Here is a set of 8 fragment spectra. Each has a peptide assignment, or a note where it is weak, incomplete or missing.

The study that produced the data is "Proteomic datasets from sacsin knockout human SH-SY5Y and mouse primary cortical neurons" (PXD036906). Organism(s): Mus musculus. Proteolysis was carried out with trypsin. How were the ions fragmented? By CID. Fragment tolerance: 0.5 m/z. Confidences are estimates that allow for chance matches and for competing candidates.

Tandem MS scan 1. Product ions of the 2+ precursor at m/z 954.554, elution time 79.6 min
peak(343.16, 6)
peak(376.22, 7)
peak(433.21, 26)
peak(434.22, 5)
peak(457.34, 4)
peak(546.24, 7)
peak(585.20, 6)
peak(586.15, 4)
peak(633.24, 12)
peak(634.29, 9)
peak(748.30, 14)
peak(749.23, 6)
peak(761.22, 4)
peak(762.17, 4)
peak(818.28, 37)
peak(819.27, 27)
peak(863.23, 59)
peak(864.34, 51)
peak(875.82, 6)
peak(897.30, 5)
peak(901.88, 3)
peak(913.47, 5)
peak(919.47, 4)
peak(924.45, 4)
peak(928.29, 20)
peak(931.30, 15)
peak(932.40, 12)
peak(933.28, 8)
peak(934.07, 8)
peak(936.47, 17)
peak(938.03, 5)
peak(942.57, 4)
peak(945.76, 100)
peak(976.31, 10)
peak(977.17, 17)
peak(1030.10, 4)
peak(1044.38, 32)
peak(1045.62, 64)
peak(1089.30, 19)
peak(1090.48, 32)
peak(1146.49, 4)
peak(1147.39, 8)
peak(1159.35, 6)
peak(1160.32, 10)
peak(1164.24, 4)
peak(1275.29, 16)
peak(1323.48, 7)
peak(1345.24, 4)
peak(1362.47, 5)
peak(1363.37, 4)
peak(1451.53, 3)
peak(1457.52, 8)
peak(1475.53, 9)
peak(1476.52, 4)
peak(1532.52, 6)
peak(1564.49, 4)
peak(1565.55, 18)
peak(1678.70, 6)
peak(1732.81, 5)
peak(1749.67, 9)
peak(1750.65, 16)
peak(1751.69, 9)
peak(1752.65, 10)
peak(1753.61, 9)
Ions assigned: 376.22 is y1 +K[+229.1629], 433.21 is y2 +G, 546.24 is y3 +I, 633.24 is y4 +S, 761.22 is y5 +Q, 818.28 is y6 +G, 931.30 is y7 +L, 1044.38 is y8 +L, 1159.35 is y9 +D, 1451.53 is y11 +Q[+0.9840]Y, 1565.55 is y12 +N, 343.16 is b1 +[+229.1629]-L, 977.17 is b6, 1090.48 is b7 +L, 1147.39 is b8 +G, 1275.29 is b9 +Q, 1362.47 is b10 +S, 1475.53 is b11 +I, 1532.52 is b12 +G, 913.47 is y7-H2O, 1457.52 is b11-H2O, 945.76 is p-H2O^2+, 434.22 is y2 isotope, 1363.37 is b10 isotope, 1476.52 is b11 isotope
Leading candidate: [+229.1629]-LNQ[+0.9840]YDLLGQSIGK[+229.1629]
Confidence: 0.40
Also possible: [+229.1629]-LNQYDLLGQSIGK[+229.1629] via the M+1 peak (0.25); [+229.1629]-LN[+0.9840]QYDLLGQSIGK[+229.1629] (0.10); [+229.1629]-LNQYDLLGQ[+0.9840]SIGK[+229.1629] (0.05)

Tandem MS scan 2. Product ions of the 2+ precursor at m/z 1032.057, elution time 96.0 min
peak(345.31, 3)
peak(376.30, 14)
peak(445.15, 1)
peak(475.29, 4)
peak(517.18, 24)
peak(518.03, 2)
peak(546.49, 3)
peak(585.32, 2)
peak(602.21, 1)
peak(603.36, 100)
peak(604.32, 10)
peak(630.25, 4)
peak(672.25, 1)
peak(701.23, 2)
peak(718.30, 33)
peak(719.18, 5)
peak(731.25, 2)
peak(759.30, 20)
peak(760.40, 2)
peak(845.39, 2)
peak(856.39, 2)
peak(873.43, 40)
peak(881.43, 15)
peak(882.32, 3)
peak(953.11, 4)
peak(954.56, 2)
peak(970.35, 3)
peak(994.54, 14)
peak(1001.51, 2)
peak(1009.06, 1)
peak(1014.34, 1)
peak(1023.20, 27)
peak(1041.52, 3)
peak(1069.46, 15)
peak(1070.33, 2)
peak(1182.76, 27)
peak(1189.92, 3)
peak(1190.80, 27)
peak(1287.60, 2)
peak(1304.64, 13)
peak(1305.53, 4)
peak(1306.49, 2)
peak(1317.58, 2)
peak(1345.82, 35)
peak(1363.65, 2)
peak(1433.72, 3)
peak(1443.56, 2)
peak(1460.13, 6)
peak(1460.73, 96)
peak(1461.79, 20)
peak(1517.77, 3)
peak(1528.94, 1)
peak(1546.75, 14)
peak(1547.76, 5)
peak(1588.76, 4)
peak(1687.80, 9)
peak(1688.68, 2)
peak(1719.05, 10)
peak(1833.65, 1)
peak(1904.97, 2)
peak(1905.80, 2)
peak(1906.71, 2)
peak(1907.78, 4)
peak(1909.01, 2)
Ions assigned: 376.30 is y1 +K[+229.1629], 475.29 is y2 +V, 546.49 is y3 +A, 603.36 is y4 +G, 718.30 is y5 +N[+0.9840], 881.43 is y6 +Y, 994.54 is y7 +L, 1190.80 is y9 +PV, 1304.64 is y10 +N, 1433.72 is y11 +E, 1546.75 is y12 +L, 1719.05 is y14 +GD, 345.31 is b1 +[+229.1629]-D, 517.18 is b3 +GD, 630.25 is b4 +L, 759.30 is b5 +E, 873.43 is b6 +N, 970.35 is b7 +P, 1069.46 is b8 +V, 1182.76 is b9 +L, 1345.82 is b10 +Y, 1460.73 is b11 +N[+0.9840], 1517.77 is b12 +G, 1588.76 is b13 +A, 1687.80 is b14 +V, 856.39 is b6-NH3, 1443.56 is b11-NH3, 731.25 is a5, 845.39 is a6, 1041.52 is a8, 1023.20 is p-H2O^2+, 518.03 is b3 isotope, 604.32 is y4 isotope, 719.18 is y5 isotope, 760.40 is b5 isotope, 882.32 is y6 isotope, 1070.33 is b8 isotope, 1305.53 is y10 isotope, 1461.79 is b11 isotope, 1547.76 is y12 isotope, 1688.68 is b14 isotope
Leading candidate: [+229.1629]-DGDLENPVLYN[+0.9840]GAVK[+229.1629]
Confidence: 0.99

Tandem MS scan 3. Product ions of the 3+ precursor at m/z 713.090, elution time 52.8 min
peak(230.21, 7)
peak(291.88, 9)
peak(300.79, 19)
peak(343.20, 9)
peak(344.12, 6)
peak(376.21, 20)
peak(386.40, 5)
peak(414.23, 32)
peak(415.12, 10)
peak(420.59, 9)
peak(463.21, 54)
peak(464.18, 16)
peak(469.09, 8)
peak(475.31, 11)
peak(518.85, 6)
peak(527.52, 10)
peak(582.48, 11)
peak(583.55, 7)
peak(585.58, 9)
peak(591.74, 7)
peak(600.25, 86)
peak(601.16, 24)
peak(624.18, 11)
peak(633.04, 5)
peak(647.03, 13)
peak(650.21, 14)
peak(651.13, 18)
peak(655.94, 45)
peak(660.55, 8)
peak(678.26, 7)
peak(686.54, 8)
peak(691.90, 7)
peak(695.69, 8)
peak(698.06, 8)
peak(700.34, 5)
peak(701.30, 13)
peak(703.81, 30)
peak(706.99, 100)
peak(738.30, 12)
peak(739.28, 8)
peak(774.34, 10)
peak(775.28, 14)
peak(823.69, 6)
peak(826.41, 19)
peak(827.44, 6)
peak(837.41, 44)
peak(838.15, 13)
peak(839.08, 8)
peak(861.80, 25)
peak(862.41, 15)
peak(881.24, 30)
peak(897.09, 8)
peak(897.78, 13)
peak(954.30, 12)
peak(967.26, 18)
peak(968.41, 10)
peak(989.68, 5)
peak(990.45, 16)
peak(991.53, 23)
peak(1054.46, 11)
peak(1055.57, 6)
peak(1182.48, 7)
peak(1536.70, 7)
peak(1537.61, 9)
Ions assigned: 376.21 is y1 +K[+229.1629], 463.21 is y2 +S, 600.25 is y3 +H, 300.79 is y3^2+, 826.41 is y5 +LI, 585.58 is y8^2+ +SQQ, 700.34 is y10^2+ +TQ, 861.80 is y13^2+ +PLN, 897.78 is y14^2+ +A, 343.20 is b1 +[+229.1629]-L, 414.23 is b2 +A, 738.30 is b5 +PLN, 1054.46 is b8 +TQS, 527.52 is b8^2+, 1182.48 is b9 +Q, 591.74 is b9^2+, 655.94 is b10^2+ +Q, 1536.70 is b12 +LI, 837.41 is b13^2+ +H, 881.24 is b14^2+ +S, 475.31 is b7-H2O^2+, 518.85 is b8-H2O^2+, 647.03 is b10-H2O^2+, 703.81 is b11-H2O^2+, 706.99 is p-H2O^3+, 415.12 is b2 isotope, 464.18 is y2 isotope, 601.16 is y3 isotope, 827.44 is y5 isotope, 1055.57 is b8 isotope
Leading candidate: [+229.1629]-LAPLNTQSQQLIHSK[+229.1629] via the M+1 peak
Confidence: 0.99

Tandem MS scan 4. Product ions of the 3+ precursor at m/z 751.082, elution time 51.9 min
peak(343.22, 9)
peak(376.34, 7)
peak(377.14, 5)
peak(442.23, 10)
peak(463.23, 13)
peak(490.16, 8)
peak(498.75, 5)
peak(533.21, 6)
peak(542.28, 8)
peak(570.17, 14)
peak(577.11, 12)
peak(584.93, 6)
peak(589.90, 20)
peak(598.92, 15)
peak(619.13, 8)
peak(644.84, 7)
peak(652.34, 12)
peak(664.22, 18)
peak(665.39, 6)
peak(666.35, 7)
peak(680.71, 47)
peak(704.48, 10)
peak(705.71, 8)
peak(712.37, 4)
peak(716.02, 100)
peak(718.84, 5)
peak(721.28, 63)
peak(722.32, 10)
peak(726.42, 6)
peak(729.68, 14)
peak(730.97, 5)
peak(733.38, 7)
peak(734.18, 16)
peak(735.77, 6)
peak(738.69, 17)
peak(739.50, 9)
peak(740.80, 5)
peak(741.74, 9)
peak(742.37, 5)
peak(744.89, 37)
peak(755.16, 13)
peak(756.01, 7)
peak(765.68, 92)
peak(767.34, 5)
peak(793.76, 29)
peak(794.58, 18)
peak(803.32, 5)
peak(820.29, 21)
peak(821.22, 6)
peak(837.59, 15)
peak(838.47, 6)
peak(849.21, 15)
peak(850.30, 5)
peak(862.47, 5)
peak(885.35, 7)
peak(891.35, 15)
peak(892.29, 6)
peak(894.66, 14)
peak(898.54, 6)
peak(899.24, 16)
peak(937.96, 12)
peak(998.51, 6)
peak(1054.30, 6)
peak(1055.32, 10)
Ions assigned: 463.23 is y2 +SK[+229.1629], 577.11 is y3 +N, 664.22 is y4 +S, 721.28 is y5 +G, 820.29 is y6 +V, 891.35 is y7 +A, 755.16 is b5, 498.75 is b8^2+ +PSG, 542.28 is b9^2+ +S, 598.92 is b10^2+ +L, 680.71 is b11^2+ +Y, 716.02 is b12^2+ +A, 765.68 is b13^2+ +V, 793.76 is b14^2+ +G, 837.59 is b15^2+ +S, 894.66 is b16^2+ +N, 937.96 is b17^2+ +S, 803.32 is y6-NH3, 589.90 is b10-H2O^2+, 744.89 is p-H2O^3+, 665.39 is y4 isotope, 722.32 is y5 isotope, 756.01 is b5 isotope, 821.22 is y6 isotope, 892.29 is y7 isotope
Leading candidate: [+229.1629]-AVAFHPSGSLYAVGSNSK[+229.1629] via the M+1 peak
Confidence: 0.99

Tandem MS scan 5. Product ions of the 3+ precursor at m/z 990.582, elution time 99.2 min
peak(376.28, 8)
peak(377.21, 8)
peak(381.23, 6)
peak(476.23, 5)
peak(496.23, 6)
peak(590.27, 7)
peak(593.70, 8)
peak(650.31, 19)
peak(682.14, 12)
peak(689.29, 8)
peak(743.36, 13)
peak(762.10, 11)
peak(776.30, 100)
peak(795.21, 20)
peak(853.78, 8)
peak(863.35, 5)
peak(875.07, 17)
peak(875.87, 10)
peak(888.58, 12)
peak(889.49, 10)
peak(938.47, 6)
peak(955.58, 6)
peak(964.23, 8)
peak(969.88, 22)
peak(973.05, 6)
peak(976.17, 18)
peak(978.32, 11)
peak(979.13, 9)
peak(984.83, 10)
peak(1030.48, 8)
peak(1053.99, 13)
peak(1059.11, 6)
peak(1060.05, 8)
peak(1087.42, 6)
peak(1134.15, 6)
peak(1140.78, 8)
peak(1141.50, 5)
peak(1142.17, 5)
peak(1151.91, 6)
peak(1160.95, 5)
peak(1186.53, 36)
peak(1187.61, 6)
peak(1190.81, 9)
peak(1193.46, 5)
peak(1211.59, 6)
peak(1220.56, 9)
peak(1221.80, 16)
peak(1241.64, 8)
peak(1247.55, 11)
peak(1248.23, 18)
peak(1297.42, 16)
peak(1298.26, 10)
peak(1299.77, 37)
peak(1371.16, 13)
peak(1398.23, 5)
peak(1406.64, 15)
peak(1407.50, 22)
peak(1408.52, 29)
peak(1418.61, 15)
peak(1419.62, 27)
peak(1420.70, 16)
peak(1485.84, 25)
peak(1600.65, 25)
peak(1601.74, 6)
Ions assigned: 376.28 is y1 +K[+229.1629], 863.35 is y5, 1220.56 is y8 +PFL, 1418.61 is y10 +PT, 888.58 is y11^2+ +K[+229.1629], 1030.48 is y14^2+ +GNI, 1059.11 is y15^2+ +G, 1140.78 is y16^2+ +Y, 1247.55 is y19^2+ +GGV, 377.21 is b1 +[+229.1629]-F, 476.23 is b2 +V, 689.29 is b5 +GGV, 1193.46 is b10, 776.30 is b11^2+ +K[+229.1629], 875.07 is b13^2+ +PT, 1053.99 is b16^2+ +PFL, 1297.42 is b20^2+, 938.47 is a8
Leading candidate: [+229.1629]-FVGGVYGGNIK[+229.1629]PTPFLC[+57.0215]LTLK[+229.1629] via the M+1 peak
Confidence: 0.99

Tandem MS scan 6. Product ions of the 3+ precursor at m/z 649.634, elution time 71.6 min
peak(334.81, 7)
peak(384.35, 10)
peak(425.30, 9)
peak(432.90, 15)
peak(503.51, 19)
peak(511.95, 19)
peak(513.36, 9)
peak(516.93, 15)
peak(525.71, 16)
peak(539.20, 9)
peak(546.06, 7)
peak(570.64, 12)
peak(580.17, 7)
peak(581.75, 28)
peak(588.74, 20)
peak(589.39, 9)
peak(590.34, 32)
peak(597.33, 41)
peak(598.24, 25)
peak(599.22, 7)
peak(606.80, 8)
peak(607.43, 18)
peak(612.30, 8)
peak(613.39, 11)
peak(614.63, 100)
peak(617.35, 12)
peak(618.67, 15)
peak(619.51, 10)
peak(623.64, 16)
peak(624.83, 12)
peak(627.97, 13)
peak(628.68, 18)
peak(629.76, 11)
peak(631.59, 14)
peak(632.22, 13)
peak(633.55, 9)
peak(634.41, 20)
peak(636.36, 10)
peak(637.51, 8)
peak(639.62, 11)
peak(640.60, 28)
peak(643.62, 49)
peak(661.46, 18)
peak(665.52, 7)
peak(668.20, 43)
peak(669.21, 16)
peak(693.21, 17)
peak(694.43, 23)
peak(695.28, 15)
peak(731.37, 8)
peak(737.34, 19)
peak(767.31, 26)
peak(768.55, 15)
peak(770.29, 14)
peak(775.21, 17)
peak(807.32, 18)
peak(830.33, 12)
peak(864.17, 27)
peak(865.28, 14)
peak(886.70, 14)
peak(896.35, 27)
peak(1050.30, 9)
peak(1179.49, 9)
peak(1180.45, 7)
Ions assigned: 425.30 is y3 +HIR, 597.33 is y5 +GD, 668.20 is y6 +A, 334.81 is y6^2+, 767.31 is y7 +V, 384.35 is y7^2+, 896.35 is y8 +E, 570.64 is y10^2+ +GW, 693.21 is b4, 807.32 is b5 +N, 864.17 is b6 +G, 1050.30 is b7 +W, 525.71 is b7^2+, 1179.49 is b8 +E, 590.34 is b8^2+, 639.62 is b9^2+ +V, 580.17 is y5-NH3, 669.21 is y6 isotope, 865.28 is b6 isotope, 1180.45 is b8 isotope
Leading candidate: [+229.1629]-C[+57.0215]DGMNGWEVAGDHIR via the M+1 peak
Confidence: 0.99

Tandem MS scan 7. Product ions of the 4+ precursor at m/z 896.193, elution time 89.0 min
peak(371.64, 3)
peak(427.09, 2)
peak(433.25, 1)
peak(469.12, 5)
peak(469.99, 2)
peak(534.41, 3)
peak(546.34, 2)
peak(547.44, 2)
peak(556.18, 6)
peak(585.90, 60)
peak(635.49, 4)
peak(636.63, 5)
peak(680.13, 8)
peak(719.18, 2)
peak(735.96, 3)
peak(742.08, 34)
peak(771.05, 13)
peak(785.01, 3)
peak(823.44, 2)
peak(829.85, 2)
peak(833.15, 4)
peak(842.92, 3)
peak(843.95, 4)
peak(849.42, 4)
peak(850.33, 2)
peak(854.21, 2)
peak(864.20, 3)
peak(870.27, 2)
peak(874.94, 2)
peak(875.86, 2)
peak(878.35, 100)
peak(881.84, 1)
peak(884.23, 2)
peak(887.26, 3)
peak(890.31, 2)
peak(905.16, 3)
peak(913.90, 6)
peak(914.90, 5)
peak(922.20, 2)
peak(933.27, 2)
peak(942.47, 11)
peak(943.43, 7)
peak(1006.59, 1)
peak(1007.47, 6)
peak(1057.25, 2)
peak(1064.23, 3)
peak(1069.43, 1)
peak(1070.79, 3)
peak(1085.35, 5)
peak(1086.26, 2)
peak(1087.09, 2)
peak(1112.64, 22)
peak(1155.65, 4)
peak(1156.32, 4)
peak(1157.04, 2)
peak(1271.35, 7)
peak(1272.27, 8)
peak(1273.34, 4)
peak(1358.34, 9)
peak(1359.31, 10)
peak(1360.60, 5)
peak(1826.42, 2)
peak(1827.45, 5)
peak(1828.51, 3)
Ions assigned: 742.08 is y4, 371.64 is y4^2+, 878.35 is y13^2+, 585.90 is y13^3+, 942.47 is y14^2+ +E, 1155.65 is y18^2+, 771.05 is y18^3+, 922.20 is b6, 1271.35 is b8 +YW, 1358.34 is b9 +S, 1826.42 is b13, 913.90 is b13^2+, 1156.32 is b17^2+, 1057.25 is a7
Leading candidate: [+229.1629]-GMC[+57.0215]EQSYWSPLEEPPYQSPLDDPLRK[+229.1629] via the M+1 peak
Confidence: 0.65
Also possible: [+229.1629]-GMC[+57.0215]EQSYWSPLEEPPYQ[+0.9840]SPLDDPLRK[+229.1629] (0.25)

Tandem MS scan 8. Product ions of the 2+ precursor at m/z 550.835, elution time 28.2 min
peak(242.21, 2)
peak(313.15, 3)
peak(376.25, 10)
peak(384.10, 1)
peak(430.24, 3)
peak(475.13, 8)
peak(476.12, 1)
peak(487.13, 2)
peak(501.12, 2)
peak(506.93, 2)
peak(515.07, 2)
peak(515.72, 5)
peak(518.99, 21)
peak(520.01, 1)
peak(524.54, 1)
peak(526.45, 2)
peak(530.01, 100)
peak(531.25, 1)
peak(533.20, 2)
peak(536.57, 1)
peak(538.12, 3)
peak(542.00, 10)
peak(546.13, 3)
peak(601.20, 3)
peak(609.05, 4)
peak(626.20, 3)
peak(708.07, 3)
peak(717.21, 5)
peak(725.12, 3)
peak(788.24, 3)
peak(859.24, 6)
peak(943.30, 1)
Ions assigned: 376.25 is y1 +K[+229.1629], 475.13 is y2 +V, 546.13 is y3 +A, 717.21 is y5 +GN, 788.24 is y6 +A, 859.24 is y7 +A, 430.24 is y7^2+, 313.15 is b3 +LQA, 384.10 is b4 +A, 626.20 is b7 +GNA, 725.12 is b8 +V, 538.12 is b6-NH3, 609.05 is b7-NH3, 708.07 is b8-NH3, 476.12 is y2 isotope
Leading candidate: LQAAGNAVK[+229.1629]
Confidence: 0.99